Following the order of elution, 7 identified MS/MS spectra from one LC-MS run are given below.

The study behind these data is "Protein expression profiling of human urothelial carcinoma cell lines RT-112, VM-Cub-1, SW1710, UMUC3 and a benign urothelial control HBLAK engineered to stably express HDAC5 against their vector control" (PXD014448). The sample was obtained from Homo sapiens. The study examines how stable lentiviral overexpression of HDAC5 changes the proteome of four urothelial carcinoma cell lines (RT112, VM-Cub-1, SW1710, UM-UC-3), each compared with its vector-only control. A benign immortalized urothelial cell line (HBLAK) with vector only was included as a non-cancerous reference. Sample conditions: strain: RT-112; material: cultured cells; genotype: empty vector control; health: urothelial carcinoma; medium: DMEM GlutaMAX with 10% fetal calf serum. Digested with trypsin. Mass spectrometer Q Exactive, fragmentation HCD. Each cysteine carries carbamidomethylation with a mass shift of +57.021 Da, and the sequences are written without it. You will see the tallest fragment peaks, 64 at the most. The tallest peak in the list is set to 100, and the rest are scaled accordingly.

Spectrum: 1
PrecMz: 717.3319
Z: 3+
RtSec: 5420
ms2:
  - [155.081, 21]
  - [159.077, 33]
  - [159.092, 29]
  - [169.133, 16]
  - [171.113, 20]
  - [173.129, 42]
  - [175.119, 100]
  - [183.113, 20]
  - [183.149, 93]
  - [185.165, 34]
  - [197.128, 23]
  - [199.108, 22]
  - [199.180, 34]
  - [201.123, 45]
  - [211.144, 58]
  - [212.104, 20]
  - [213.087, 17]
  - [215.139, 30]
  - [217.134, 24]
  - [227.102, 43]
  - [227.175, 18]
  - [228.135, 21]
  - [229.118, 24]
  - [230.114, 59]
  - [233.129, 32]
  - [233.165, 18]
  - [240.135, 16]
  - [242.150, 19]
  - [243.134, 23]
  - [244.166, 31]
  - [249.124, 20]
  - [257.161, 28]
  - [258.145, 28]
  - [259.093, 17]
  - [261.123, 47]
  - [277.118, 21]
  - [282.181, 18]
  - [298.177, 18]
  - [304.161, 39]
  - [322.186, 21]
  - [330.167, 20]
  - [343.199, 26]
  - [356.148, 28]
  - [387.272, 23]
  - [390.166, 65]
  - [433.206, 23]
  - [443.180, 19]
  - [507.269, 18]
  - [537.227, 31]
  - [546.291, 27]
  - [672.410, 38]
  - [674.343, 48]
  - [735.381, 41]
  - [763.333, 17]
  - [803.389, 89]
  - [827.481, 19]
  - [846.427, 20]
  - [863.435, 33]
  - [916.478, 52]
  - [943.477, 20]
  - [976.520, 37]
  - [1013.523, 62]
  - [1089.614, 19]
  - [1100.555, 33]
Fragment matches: 175.119 [y1 +R]; 304.161 [y2 +E]; 433.206 [y3 +E]; 546.291 [y4 +L]; 674.343 [y5 +Q]; 803.389 [y6 +E]; 916.478 [y7 +I]; 1013.523 [y8 +P]; 507.269 [y8++]; 1100.555 [y9 +S]; 159.077 [b2 +SA]; 228.135 [a3]; 298.177 [int SPI]; 356.148 [int PEE]; 390.166 [int PYE]; 443.180 [int PEES]; 763.333 [int PYEFPE]
Ranked matches:
1. SAPYEFPEESPIEQLEER, probability 0.90
From protein: AMP deaminase 2 (AMPD2, Q01433)

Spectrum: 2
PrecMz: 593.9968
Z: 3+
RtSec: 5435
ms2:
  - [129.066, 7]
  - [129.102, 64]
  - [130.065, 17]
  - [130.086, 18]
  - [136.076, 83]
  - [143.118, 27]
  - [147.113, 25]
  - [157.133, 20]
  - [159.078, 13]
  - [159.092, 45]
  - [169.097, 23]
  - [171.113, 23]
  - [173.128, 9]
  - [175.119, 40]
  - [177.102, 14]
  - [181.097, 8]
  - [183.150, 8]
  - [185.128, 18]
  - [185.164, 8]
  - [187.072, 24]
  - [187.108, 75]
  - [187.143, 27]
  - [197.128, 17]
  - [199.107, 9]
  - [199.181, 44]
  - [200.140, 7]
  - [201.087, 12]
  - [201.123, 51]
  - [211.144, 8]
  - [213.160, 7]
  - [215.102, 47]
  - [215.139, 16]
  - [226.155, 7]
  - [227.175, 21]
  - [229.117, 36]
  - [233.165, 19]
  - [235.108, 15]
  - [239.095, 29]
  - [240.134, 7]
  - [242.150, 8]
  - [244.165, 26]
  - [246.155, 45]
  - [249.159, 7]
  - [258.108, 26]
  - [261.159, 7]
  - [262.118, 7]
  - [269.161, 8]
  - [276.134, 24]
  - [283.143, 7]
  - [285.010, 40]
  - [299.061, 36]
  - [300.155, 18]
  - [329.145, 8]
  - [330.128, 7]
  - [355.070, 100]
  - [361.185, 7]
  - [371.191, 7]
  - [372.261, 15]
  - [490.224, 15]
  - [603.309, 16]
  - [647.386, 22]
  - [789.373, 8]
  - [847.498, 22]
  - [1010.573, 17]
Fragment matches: 147.113 [y1 +K]; 244.165 [y2 +P]; 372.261 [y3 +K]; 647.386 [y5 +FQ]; 847.498 [y7 +SI]; 1010.573 [y8 +Y]; 215.102 [b2 +VD]; 129.102 [y1-H2O]; 130.086 [y1-NH3]; 226.155 [y2-H2O]; 242.150 [y4-NH3++]; 187.108 [a2]; 258.108 [int ADA]; 300.155 [int IAD]; 329.145 [int ADAA]; 371.191 [int IADA]; 136.076 [imm Y]
Ranked matches:
1. VDIIADAAYSIFQKPK via the M+1 peak, probability 0.90

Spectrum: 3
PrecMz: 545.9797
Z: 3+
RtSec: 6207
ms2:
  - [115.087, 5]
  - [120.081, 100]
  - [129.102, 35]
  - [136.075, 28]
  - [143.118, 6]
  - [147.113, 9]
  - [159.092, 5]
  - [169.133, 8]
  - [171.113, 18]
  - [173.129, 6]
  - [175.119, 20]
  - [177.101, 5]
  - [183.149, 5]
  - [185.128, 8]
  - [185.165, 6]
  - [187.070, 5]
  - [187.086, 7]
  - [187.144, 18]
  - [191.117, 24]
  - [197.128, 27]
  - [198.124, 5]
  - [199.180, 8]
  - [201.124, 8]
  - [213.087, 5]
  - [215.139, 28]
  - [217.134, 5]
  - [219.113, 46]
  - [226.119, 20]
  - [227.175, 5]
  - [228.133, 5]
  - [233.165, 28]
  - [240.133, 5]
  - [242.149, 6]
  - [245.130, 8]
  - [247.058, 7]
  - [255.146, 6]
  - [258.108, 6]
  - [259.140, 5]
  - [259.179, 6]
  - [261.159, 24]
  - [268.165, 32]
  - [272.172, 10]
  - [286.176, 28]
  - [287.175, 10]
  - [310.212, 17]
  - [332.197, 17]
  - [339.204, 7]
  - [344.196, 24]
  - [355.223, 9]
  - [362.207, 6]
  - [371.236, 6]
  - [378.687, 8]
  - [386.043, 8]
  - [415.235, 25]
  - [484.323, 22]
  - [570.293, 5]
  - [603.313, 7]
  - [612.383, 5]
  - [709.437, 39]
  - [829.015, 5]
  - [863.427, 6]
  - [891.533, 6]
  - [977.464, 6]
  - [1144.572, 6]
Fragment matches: 175.119 [y1 +R]; 272.172 [y2 +P]; 371.236 [y3 +V]; 484.323 [y4 +L]; 612.383 [y5 +Q]; 709.437 [y6 +P]; 355.223 [y6++]; 258.108 [b3 +AGE]; 570.293 [b6 +QLA]; 255.146 [y2-NH3]; 310.212 [int LVP]; 339.204 [int LPQ]; 120.081 [imm F]
Ranked matches:
1. AGEQLAPFLPQLVPR, probability 0.99
From protein: Proteasome adapter and scaffold protein ECM29 (ECPAS, Q5VYK3)

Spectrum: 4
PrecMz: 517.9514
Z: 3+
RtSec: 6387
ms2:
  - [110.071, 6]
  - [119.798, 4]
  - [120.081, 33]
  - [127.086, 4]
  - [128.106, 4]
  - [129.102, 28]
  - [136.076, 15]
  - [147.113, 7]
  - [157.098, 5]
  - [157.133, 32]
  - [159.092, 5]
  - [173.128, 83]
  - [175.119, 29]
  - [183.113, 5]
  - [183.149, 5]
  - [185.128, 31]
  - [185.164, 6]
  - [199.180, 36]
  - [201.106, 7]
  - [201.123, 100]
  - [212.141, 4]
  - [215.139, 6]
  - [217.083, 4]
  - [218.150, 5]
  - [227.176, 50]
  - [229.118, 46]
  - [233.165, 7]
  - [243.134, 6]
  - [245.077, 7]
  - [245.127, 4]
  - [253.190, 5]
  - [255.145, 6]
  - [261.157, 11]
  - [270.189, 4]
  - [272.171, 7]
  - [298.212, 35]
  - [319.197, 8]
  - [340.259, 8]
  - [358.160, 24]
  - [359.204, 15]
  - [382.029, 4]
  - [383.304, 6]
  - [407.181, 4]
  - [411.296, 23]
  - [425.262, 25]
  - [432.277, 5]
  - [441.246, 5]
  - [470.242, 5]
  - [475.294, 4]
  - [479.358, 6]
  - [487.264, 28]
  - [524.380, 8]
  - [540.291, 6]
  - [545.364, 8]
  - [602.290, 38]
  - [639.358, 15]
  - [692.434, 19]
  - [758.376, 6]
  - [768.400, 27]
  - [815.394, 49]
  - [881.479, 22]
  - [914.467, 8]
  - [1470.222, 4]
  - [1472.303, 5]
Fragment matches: 175.119 [y1 +R]; 425.262 [y3 +HI]; 540.291 [y4 +D]; 639.358 [y5 +V]; 768.400 [y6 +E]; 881.479 [y7 +L]; 441.246 [y7++]; 201.123 [b2 +SL]; 183.113 [b2-H2O]; 173.128 [a2]; 358.160 [int LDE]; 110.071 [imm H]
Ranked matches:
1. SLLDELLEVDHIR, probability 0.99
From protein: Sterol O-acyltransferase 1 (SOAT1, P35610)
Another precursor seems to contribute: ALLLLLVGGVDQSPR, charge 3, m/z 517.65; its peaks: 185.128 [b2]; 272.171 [y2]; 298.212 [b3]; 359.204 [y3]; 411.296 [b4]; 487.264 [y4]; 524.380 [b5]; 602.290 [y5]; 758.376 [y7]; 914.467 [y9]

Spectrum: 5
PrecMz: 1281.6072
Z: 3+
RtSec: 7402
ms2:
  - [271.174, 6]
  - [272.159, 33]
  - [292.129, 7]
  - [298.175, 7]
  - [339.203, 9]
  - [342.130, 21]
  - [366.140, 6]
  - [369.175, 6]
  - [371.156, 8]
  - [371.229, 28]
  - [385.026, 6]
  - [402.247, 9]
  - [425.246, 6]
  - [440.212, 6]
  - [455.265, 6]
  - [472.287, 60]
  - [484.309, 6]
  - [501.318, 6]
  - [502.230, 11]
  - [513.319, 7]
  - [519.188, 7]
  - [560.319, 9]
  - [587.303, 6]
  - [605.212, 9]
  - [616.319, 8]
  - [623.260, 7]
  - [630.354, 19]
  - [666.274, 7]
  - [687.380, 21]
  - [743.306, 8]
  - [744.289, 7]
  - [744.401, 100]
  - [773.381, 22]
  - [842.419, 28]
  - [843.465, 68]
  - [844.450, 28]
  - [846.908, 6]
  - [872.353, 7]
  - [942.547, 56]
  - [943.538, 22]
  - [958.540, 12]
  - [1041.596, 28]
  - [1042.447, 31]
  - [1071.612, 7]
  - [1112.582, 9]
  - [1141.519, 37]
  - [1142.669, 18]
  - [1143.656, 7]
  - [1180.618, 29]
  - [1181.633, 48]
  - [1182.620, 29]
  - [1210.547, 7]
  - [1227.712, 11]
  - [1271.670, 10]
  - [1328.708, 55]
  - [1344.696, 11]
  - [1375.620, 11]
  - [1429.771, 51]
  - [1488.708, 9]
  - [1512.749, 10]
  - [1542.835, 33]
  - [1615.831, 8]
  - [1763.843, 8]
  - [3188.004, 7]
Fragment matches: 472.287 [y4]; 630.354 [y6 +GT]; 687.380 [y7 +G]; 744.401 [y8 +G]; 843.465 [y9 +V]; 942.547 [y10 +V]; 1041.596 [y11 +V]; 1142.669 [y12 +T]; 1328.708 [y14 +GE]; 1429.771 [y15 +T]; 1542.835 [y16 +I]; 872.353 [b8]; 1042.447 [b10 +GI]; 1141.519 [b11 +V]; 1375.620 [b13 +SF]; 1488.708 [b14 +L]; 271.174 [y2-NH3]; 455.265 [y4-NH3]; 844.450 [y17-H2O++]; 1512.749 [y30-H2O++]; 1763.843 [y34-NH3++]; 623.260 [b6-H2O]; 1210.547 [b12-H2O]; 272.159 [a3]; 342.130 [int PED]
Ranked matches:
1. LGEPEDCAGIVSFLCSEDASYITGETVVVGGGTPSRL, probability 0.90
From protein: Dehydrogenase/reductase SDR family member 4 (DHRS4, Q9BTZ2)

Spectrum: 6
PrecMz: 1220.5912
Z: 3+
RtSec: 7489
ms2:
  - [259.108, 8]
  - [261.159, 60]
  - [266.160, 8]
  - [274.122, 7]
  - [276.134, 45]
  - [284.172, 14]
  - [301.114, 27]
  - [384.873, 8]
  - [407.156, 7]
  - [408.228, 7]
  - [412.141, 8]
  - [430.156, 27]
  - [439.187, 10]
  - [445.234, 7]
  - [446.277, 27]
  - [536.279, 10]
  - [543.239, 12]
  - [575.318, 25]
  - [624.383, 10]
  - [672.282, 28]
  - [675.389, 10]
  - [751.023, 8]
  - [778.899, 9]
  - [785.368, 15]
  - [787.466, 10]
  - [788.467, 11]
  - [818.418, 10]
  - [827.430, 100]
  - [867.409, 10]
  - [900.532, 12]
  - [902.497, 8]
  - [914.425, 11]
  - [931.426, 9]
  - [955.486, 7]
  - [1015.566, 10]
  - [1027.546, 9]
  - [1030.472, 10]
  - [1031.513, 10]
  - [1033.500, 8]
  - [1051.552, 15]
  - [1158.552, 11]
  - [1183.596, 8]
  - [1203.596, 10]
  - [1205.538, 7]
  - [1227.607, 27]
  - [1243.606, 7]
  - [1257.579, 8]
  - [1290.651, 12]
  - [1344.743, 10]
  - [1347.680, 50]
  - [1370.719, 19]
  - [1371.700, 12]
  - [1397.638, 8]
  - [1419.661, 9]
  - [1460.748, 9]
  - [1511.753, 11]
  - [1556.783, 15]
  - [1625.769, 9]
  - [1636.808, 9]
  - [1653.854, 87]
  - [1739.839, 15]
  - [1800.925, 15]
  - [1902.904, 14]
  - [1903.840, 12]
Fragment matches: 284.172 [y2 +HK]; 624.383 [y5 +QVI]; 900.532 [y7 +LY]; 1015.566 [y8 +D]; 1556.783 [y13]; 778.899 [y13++]; 1653.854 [y14 +P]; 827.430 [y14++]; 1800.925 [y15 +F]; 301.114 [b3 +DGQ]; 430.156 [b4 +E]; 543.239 [b5 +I]; 672.282 [b6 +E]; 785.368 [b7 +L]; 914.425 [b8 +E]; 266.160 [y2-H2O]; 1636.808 [y14-NH3]; 818.418 [y14-H2O++]; 412.141 [b4-H2O]; 261.159 [int LF]; 274.122 [int LC]
Ranked matches:
1. DGQEIELECGTQLCLLFPPDESIDLYQVIHK, probability 0.90
From protein: YTH domain-containing protein 1 (YTHDC1, Q96MU7)

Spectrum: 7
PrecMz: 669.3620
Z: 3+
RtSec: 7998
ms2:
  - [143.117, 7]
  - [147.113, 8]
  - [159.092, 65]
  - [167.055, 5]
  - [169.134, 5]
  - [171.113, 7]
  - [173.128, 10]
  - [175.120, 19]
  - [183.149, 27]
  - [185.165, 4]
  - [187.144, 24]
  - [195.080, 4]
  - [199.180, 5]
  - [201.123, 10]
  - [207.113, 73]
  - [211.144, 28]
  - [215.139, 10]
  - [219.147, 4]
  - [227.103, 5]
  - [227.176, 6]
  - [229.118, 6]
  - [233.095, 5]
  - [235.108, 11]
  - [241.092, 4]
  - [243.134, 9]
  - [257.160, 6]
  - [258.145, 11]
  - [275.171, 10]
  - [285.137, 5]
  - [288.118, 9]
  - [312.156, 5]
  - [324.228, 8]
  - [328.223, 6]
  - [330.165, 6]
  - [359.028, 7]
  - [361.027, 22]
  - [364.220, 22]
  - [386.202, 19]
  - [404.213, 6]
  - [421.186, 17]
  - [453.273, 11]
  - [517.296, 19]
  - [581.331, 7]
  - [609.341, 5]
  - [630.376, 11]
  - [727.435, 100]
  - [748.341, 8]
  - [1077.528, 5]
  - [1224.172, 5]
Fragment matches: 147.113 [y1 +K]; 275.171 [y2 +Q]; 404.213 [y3 +E]; 517.296 [y4 +L]; 630.376 [y5 +L]; 727.435 [y6 +P]; 364.220 [y6++]; 235.108 [b2 +SF]; 421.186 [b3 +W]; 257.160 [y2-H2O]; 258.145 [y2-NH3]; 386.202 [y3-H2O]; 748.341 [b6-H2O]; 207.113 [a2]; 183.149 [int LP-CO]; 187.144 [int TL-CO]; 199.180 [int LL-CO]; 211.144 [int LP]; 215.139 [int TL]; 227.176 [int LL]; 233.095 [int MT]; 243.134 [int LE]; 288.118 [int TDA]; 312.156 [int LTD-H2O]; 324.228 [int LPL]; 328.223 [int TLL]; 330.165 [int LTD]; 453.273 [int PLLE]; 581.331 [int PLLEQ]; 159.092 [imm W]
Ranked matches:
1. SFWMTLLTDALPLLEQK, probability 0.99
From protein: Nuclear pore complex protein Nup85 (NUP85, Q9BW27)